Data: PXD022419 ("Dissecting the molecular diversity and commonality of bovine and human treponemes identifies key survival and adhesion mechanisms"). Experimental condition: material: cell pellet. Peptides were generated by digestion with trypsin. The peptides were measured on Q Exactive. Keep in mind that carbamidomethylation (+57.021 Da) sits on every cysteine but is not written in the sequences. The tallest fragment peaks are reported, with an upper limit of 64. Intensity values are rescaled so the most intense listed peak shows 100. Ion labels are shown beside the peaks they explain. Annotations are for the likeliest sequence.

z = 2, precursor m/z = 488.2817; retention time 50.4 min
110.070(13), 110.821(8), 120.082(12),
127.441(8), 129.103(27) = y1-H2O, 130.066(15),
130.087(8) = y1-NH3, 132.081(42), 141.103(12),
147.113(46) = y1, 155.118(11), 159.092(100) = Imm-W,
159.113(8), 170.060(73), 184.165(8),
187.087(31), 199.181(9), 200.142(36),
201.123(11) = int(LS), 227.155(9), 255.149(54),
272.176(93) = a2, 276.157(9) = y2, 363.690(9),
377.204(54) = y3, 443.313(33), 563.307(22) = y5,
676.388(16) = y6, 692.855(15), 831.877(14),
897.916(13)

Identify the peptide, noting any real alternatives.
1. WILSVTEK 0.99